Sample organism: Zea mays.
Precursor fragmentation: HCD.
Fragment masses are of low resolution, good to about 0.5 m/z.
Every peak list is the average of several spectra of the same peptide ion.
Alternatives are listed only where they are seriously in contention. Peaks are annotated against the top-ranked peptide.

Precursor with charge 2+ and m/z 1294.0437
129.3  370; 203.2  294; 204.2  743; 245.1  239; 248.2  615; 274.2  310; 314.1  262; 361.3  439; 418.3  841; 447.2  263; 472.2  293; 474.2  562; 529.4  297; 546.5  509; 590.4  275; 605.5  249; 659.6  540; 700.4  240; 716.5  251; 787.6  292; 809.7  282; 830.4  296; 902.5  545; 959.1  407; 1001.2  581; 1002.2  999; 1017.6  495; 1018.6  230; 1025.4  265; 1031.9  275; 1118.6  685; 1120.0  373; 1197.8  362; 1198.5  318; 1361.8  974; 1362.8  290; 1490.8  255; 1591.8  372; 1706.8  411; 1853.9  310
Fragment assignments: 1361.8 y(12) | 418.3 y(4) | 1118.6 y(10) | 248.2 y(2) | 902.5 y(8) | 659.6 y(6) | 546.5 y(5) | 1017.6 y(9) | 361.3 y(3) | 1706.8 y(15) | 1591.8 y(14) | 274.2 b(3) | 1853.9 y(16) | 529.4 y(5)-NH3 | 472.2 b(5)-H2O | 787.6 y(7) | 1362.8 y(12) M+1 | 1490.8 y(13) | 716.5 b(7)-H2O | 1018.6 y(9) M+1
Proposed sequence: SADSEDEFDTENETDDQLQGITK, 0.99
Elemental formula: C104H159N27O50; Share of listed intensity explained: 54%